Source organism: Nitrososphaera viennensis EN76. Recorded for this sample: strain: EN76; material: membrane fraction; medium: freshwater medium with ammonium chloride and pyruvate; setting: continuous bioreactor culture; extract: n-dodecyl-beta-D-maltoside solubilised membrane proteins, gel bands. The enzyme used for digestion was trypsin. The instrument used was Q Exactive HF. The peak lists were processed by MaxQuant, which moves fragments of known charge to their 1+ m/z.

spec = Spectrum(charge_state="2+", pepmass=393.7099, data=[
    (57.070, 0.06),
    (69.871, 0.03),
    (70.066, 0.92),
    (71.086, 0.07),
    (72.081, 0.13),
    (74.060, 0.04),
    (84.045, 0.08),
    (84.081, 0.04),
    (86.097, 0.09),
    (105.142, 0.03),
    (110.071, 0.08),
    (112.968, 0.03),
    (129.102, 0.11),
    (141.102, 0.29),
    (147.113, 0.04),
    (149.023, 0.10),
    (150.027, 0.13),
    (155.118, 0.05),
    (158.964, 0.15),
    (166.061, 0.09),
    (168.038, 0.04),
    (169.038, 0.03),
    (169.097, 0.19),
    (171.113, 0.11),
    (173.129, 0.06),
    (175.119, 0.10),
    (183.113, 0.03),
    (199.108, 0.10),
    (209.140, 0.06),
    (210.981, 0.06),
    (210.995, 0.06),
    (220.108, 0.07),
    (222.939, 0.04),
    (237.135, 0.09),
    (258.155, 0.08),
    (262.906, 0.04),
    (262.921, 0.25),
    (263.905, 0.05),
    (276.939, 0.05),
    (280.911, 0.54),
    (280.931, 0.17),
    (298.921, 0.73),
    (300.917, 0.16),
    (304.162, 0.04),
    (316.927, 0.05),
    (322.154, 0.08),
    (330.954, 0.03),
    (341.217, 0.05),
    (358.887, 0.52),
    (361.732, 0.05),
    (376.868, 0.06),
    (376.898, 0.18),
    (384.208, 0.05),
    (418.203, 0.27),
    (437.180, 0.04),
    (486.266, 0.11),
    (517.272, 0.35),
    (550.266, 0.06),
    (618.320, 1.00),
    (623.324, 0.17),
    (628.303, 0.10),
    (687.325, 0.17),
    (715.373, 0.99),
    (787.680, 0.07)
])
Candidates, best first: {"APTVNER": 0.99}
Elemental formula: C32H55N11O12 | Monoisotopic mass: 785.4032 Da | Explained intensity: 46% | Bond coverage: 6 of 6 | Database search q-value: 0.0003 | Source protein: LemA family protein (NVIE_017520, A0A060HLB9) | Residues: 90-96 | Protein's organism: Nitrososphaera viennensis | Order not fixed by the main ion series: none
Annotated peaks:
mz,ion
618.320,y5
715.373,y6
70.066,imm(P)
517.272,y4
141.102,a2
418.203,y3
169.097,b2
72.081,imm(V)
171.113,int. PT-CO
175.119,y1
199.108,int. PT
84.045,imm(E-H2O)
304.162,y2
74.060,imm(T)